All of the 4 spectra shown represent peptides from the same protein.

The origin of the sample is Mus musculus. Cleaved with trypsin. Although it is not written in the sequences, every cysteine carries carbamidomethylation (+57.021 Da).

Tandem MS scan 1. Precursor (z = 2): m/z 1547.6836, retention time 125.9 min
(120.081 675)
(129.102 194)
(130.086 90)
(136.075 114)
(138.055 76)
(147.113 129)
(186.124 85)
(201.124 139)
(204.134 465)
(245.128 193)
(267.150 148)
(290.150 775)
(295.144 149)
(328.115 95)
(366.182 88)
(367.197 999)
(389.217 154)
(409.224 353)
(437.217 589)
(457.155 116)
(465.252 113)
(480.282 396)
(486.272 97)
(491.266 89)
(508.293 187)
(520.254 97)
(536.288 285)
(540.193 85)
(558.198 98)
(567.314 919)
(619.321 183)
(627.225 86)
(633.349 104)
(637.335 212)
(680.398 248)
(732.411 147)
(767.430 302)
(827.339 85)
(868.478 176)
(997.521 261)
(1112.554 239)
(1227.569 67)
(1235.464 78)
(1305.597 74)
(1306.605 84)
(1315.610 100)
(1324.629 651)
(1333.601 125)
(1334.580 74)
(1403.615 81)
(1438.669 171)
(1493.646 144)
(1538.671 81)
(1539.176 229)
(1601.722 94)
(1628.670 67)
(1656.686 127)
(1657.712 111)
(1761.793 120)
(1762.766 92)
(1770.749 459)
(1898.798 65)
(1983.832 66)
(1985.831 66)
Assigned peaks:
immonium F: 120.081
y(1)-H2O: 129.102
y(1)-NH3: 130.086
immonium Y: 136.075
y(1): 147.113
y(2)-H2O: 186.124
int VT: 201.124
y(2): 204.134
int FF-CO: 267.150
b(3): 290.150
int FF: 295.144
int PDD: 328.115
int AFF: 366.182
y(3): 367.197
a(4): 409.224
b(4): 437.217
int PDDE: 457.155
int AFFV: 465.252
y(4): 480.282
a(5): 508.293
b(5): 536.288
y(5): 567.314
b(6)-H2O: 619.321
b(6): 637.335
y(6): 680.398
b(7)-H2O: 732.411
y(7): 767.430
y(8): 868.478
y(9): 997.521
y(10): 1112.554
y(11): 1227.569
y(12)-H2O: 1306.605
y(12): 1324.629
b(12): 1333.601
y(13): 1438.669
b(13): 1493.646
prec-H2O++: 1538.671
prec-NH3++: 1539.176
y(14): 1601.722
b(14): 1656.686
b(15): 1770.749
Possible sequences: {"AAFFVTLDEDSHCYNPDDETSLSLYGK": "99%"}

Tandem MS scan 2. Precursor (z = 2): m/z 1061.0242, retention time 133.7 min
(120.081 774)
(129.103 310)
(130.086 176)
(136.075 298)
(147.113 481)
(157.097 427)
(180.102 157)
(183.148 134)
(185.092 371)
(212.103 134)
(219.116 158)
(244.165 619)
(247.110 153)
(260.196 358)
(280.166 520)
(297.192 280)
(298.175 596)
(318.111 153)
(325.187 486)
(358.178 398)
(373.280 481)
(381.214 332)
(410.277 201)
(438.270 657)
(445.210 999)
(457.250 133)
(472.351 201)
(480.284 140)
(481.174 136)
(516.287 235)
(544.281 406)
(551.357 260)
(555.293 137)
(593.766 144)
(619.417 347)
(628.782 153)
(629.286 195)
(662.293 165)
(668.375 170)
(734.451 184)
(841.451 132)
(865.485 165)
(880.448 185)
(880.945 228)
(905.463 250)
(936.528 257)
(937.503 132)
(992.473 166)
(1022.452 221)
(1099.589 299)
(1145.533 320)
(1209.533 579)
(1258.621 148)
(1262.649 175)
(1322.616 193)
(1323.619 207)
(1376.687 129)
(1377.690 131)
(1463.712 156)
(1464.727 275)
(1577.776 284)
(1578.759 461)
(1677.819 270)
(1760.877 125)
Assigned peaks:
immonium F: 120.081
y(1)-H2O: 129.103
y(1)-NH3: 130.086
immonium Y: 136.075
y(1): 147.113
a(2): 157.097
b(2): 185.092
int M[Oxidation]V-CO: 219.116
int M[Oxidation]V: 247.110
y(2): 260.196
b(3)-H2O: 280.166
b(3): 298.175
int AMD: 318.111
int PLM[Oxidation]: 358.178
y(3): 373.280
b(4)-CH4SO: 381.214
b(4): 445.210
int PLM[Oxidation]V: 457.250
y(4): 472.351
b(5)-CH4SO: 480.284
int YAMD: 481.174
a(5): 516.287
b(5): 544.281
y(5): 619.417
y(6): 734.451
y(7): 865.485
y(8): 936.528
b(9): 1022.452
y(9): 1099.589
y(10): 1262.649
y(11): 1376.687
y(11) isotope: 1377.690
y(12): 1463.712
y(12) isotope: 1464.727
y(13): 1577.776
Possible sequences: {"SPLM[Oxidation]VNSNYYAMDFVLIK": "99%"}

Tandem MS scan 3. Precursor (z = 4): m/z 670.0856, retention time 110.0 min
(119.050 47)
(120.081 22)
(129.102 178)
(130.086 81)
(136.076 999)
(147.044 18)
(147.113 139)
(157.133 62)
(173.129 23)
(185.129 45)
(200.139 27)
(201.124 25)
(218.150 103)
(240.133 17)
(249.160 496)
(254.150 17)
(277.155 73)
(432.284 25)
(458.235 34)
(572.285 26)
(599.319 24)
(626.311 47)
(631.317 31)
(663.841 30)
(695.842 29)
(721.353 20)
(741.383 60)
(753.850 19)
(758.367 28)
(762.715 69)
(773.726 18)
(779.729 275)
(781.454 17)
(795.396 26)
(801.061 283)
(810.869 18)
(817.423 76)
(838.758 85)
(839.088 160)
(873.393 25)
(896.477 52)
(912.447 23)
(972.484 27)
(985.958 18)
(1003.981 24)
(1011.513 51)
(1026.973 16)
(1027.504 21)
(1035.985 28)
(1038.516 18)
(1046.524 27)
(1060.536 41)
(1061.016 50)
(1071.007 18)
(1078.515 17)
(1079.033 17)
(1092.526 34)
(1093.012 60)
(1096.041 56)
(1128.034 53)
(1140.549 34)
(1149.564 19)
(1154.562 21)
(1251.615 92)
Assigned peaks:
y(1)-H2O: 129.102
y(1)-NH3: 130.086
immonium Y: 136.076
y(1): 147.113
int LA-CO: 157.133
int LA: 185.129
y(2)-H2O: 200.139
y(2)-NH3: 201.124
y(2): 218.150
a(2): 249.160
b(2): 277.155
y(4): 432.284
int DSVR: 458.235
y(10)-CH4SO++: 599.319
y(10)++: 631.317
y(11)-CH4SO++: 663.841
y(11)++: 695.842
y(19)+++: 762.715
y(20)+++: 801.061
y(13)++: 810.869
y(21)+++: 838.758
y(21)+++ isotope: 839.088
y(16)++: 972.484
y(8): 1027.504
Possible sequences: {"YLDSVRPLLDDEAYYRM[Oxidation]ETLAK": "99%"}

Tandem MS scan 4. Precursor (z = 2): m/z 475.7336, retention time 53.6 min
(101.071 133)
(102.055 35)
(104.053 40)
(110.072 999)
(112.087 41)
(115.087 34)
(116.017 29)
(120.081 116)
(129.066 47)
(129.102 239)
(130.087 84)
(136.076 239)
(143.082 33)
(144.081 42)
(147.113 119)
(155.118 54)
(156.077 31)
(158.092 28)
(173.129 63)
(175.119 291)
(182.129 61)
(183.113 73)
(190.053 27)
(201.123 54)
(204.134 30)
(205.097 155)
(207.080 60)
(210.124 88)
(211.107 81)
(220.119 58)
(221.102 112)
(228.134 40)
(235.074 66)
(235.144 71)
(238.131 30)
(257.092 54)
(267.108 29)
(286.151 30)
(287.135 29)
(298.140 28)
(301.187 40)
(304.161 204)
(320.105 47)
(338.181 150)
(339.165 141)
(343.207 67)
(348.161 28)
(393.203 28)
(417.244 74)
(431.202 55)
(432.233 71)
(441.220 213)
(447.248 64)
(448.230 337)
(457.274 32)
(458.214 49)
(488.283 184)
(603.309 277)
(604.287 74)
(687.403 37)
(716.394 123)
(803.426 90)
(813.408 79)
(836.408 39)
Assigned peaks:
immonium E: 102.055
immonium M: 104.053
immonium R-NH3: 112.087
y(1)-NH3: 158.092
y(1): 175.119
a(2): 207.080
b(2): 235.074
y(2)-H2O: 286.151
y(2)-NH3: 287.135
y(2): 304.161
b(3): 348.161
y(3): 417.244
y(4): 488.283
y(5): 603.309
y(6): 716.394
y(7): 803.426
Possible sequences: {"M[Oxidation]SLDAIER": "99%"}

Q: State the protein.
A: Carnitine O-palmitoyltransferase 1, muscle isoform (Cpt1b, Q924X2).

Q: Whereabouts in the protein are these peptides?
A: YLDSVRPLLDDEAYYRMETLAK (188-209), SPLMVNSNYYAMDFVLIK (248-265), MSLDAIER (407-414), AAFFVTLDEDSHCYNPDDETSLSLYGK (415-441).

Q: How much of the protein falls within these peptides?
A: 10% of the sequence (75 out of 772 residues).